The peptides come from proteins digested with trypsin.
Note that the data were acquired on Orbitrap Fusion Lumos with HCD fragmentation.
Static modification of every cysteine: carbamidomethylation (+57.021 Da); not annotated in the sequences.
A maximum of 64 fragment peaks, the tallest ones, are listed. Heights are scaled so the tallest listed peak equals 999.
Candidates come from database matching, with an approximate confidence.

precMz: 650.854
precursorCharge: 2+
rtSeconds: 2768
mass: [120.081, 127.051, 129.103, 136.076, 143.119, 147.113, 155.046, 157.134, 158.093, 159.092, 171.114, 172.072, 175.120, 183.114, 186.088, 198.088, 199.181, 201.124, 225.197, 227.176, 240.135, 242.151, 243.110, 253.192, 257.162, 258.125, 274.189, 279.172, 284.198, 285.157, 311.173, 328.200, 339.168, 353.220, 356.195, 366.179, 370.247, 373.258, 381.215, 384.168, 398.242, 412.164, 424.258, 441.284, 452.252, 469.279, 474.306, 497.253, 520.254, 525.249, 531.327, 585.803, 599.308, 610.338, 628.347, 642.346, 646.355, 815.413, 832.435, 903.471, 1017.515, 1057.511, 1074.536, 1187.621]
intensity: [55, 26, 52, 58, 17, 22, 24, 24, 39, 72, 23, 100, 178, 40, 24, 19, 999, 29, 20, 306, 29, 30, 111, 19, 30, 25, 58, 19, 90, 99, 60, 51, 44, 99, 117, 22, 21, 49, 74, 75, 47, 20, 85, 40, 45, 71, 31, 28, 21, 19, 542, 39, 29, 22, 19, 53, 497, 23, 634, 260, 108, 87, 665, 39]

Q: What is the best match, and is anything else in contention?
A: LLGNAWDGTVVR
Posterior probability: 0.99

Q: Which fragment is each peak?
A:
- 175.120: y1
- 274.189: y2
- 373.258: y3
- 474.306: y4
- 531.327: y5
- 646.355: y6
- 832.435: y7
- 903.471: y8
- 1017.515: y9
- 1074.536: y10
- 1187.621: y11
- 227.176: b2
- 284.198: b3
- 398.242: b4
- 469.279: b5
- 158.093: y1-17
- 257.162: y2-17
- 628.347: y6-18
- 815.413: y7-17
- 1057.511: y10-17
- 585.803: y11-17^2
- 381.215: b4-17
- 452.252: b5-17
- 199.181: a2
- 370.247: a4
- 441.284: a5
- 642.346: parent-17^2
- 143.119: internal LG-28
- 171.114: internal LG
- 172.072: internal GN
- 183.114: internal TV-18
- 186.088: internal NA
- 201.124: internal TV
- 243.110: internal GNA
- 258.125: internal AW
- 285.157: internal LGN
- 356.195: internal LGNA
- 159.092: immonium W